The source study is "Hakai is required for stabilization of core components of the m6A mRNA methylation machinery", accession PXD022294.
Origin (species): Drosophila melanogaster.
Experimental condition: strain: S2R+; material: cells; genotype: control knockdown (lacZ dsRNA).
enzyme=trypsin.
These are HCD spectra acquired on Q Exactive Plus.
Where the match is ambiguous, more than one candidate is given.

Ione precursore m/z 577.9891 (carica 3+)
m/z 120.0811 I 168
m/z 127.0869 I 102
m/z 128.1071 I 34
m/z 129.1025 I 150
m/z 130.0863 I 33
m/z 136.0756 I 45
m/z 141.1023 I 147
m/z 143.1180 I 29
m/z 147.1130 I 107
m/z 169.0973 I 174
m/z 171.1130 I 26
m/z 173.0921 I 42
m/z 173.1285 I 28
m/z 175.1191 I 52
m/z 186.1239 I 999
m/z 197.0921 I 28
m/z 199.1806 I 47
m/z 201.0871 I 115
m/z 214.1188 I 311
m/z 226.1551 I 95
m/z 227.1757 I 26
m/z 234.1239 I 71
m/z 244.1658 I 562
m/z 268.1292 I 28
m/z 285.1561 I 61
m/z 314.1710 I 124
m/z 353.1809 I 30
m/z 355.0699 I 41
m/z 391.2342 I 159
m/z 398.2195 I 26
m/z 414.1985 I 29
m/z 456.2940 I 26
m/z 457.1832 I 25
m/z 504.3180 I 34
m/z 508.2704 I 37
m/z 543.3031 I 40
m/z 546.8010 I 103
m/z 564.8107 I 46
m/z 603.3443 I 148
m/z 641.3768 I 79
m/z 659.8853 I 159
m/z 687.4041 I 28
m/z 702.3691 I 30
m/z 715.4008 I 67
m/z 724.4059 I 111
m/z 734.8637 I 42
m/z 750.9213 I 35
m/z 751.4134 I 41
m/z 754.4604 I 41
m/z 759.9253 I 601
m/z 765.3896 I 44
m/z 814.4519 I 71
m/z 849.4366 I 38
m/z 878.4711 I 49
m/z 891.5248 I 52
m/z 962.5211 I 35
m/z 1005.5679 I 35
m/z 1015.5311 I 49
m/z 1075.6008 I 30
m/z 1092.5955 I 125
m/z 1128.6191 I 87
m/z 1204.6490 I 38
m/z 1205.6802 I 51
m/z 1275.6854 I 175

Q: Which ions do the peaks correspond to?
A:
| m/z | ion |
|---|---|
| 147.1130 | y1 +K |
| 244.1658 | y2 +P |
| 391.2342 | y3 +F |
| 504.3180 | y4 +L |
| 641.3768 | y5 +H |
| 754.4604 | y6 +I |
| 891.5248 | y7 +H |
| 1005.5679 | y8 +N |
| 1092.5955 | y9 +S |
| 546.8010 | y9(2+) |
| 1205.6802 | y10 +L |
| 603.3443 | y10(2+) |
| 659.8853 | y11(2+) +L |
| 724.4059 | y12(2+) +E |
| 759.9253 | y13(2+) +A |
| 214.1188 | b2 +NV |
| 285.1561 | b3 +A |
| 414.1985 | b4 +E |
| 129.1025 | y1-18 |
| 130.0863 | y1-17 |
| 226.1551 | y2-18 |
| 715.4008 | y12-18(2+) |
| 750.9213 | y13-18(2+) |
| 751.4134 | y13-17(2+) |
| 197.0921 | b2-17 |
| 268.1292 | b3-17 |
| 186.1239 | a2 |
| 143.1180 | int VA-28 |
| 171.1130 | int VA |
| 173.0921 | int AE-28 |
| 199.1806 | int LL-28 |
| 201.0871 | int AE |
| 227.1757 | int LL |
| 314.1710 | int AEL |
| 398.2195 | int HLF |
| 120.0811 | Imm-F |

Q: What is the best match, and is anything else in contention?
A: NVAELLSNHIHLFPK (confidence 99%)

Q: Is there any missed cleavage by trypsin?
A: Zero missed sites.

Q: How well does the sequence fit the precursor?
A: Error -0.8 ppm vs. calculated m/z 577.9895.

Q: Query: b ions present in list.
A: b2, b3 and b4.